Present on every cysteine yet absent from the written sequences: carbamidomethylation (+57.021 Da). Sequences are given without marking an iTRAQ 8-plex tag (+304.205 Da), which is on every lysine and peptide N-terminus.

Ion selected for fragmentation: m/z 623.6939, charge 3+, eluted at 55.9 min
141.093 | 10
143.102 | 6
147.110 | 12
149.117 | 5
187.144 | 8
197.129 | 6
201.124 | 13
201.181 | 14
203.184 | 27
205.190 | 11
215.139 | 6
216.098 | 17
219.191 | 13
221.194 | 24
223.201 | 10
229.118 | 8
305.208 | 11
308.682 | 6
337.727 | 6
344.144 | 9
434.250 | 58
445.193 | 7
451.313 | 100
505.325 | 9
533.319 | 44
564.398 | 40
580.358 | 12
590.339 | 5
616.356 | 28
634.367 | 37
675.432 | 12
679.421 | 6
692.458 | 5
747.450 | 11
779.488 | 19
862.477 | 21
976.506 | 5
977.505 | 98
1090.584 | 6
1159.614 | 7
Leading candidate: EVTLDDISQIK
Probability correct: 0.99
PTMs: only the fixed ones | Chemical formula: C68[13C]14H141N19[15N]2O27 | Precursor error: -6.3 ppm | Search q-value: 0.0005 | Measured neutral mass: 1868.060 Da
Peak annotations:
| m/z | ion |
|---|---|
| 187.144 | internal-TL-CO |
| 197.129 | internal-TL-H2O |
| 201.124 | internal-VT |
| 215.139 | internal-TL |
| 216.098 | internal-SQ |
| 229.118 | internal-LD |
| 305.208 | whole tag |
| 344.144 | internal-LDD |
| 434.250 | b1 |
| 445.193 | internal-TLDD |
| 451.313 | y1 |
| 505.325 | a2 |
| 533.319 | b2 |
| 564.398 | y2 |
| 616.356 | b3-H2O |
| 634.367 | b3 |
| 675.432 | y3-NH3 |
| 692.458 | y3 |
| 747.450 | b4 |
| 779.488 | y4 |
| 862.477 | b5 |
| 977.505 | b6 |
| 1090.584 | b7 |
| 1159.614 | b8-H2O |

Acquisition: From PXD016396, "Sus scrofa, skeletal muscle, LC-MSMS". The material is from Sus scrofa domesticus. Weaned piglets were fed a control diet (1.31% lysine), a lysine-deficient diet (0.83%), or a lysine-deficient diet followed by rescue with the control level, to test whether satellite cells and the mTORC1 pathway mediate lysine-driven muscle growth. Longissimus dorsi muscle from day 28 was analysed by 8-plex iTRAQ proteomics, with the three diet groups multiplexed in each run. The peptides result from digestion with trypsin. Fragmentation was carried out by HCD, with Orbitrap Fusion as the instrument.